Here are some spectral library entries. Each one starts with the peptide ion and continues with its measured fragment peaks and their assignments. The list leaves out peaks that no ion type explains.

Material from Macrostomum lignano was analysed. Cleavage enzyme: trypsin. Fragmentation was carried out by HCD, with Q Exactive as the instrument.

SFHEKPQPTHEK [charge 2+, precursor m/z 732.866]
1) 110.072 / 100 <imm. H>
2) 129.102 / 15 <y1-H2O>
3) 207.113 / 24 <a2>
4) 258.145 / 17 <y2-H2O>
5) 276.156 / 12 <y2>
6) 354.156 / 37 <b3-H2O>
7) 372.167 / 86 <b3>
8) 395.204 / 19 <y3-H2O>
9) 413.215 / 16 <y3>
10) 473.215 / 14 <a4>
11) 501.209 / 56 <b4>
12) 611.315 / 58 <y5>
13) 615.815 / 46 <y10^2>
14) 629.305 / 19 <b5>
15) 659.811 / 16 <b11^2>
16) 818.411 / 14 <y7-H2O>
17) 836.427 / 81 <y7>
18) 964.522 / 33 <y8>
19) 1075.549 / 13 <y9-H2O>
20) 1093.569 / 20 <y9>
Probability: 99%

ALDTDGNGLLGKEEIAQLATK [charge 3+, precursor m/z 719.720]
1) 101.072 / 4 <imm. Q>
2) 129.102 / 17 <y1-H2O>
3) 130.086 / 5 <y1-NH3>
4) 147.113 / 9 <y1>
5) 157.134 / 100 <a2>
6) 185.129 / 34 <b2>
7) 186.124 / 5 <int(GK)>
8) 189.087 / 4 <int(DT-CO)>
9) 201.124 / 5 <int(LD-CO)>
10) 217.082 / 8 <int(DT)>
11) 229.118 / 8 <int(LD)>
12) 248.161 / 13 <y2>
13) 300.156 / 10 <b3>
14) 319.198 / 12 <y3>
15) 432.282 / 8 <y4>
16) 560.341 / 4 <y5>
17) 631.378 / 10 <y6>
18) 744.459 / 6 <y7>
19) 821.464 / 10 <y16^2>
20) 873.504 / 5 <y8>
21) 878.977 / 8 <y17^2>
22) 929.501 / 9 <y18^2>
23) 978.010 / 6 <y19-H2O^2>
24) 987.014 / 23 <y19^2>
25) 1002.547 / 7 <y9>
26) 1187.662 / 12 <y11>
27) 1300.748 / 7 <y12>
Probability: 99%